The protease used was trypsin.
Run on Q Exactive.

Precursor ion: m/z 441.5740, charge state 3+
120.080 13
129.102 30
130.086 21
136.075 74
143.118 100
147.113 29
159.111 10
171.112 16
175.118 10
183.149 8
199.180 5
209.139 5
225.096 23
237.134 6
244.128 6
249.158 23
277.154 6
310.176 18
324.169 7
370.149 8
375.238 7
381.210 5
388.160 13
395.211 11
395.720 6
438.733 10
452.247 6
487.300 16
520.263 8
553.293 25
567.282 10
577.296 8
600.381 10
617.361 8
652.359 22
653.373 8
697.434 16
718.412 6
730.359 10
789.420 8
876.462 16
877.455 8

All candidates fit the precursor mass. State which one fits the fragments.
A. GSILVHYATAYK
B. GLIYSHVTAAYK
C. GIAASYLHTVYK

B
Totals of matched b and y ions: 5 for A, 13 for B and 3 for C.

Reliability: high
What each peak is:
y1+	147.113
y2+	310.176
y3+	381.210
y4+	452.247
y5+	553.293
y5++	277.154
y6+	652.359
y7+	789.420
y7++	395.211
y8+	876.462
y8++	438.733
y9++	520.263
b2+	171.112
y1-H2O+	129.102
y1-NH3+	130.086
a2+	143.118
HV-CO internal	209.139
SH internal	225.096
HV internal	237.134
TAA internal	244.128
YSH-H2O internal	370.149
YSH internal	388.160
immonium Y	136.075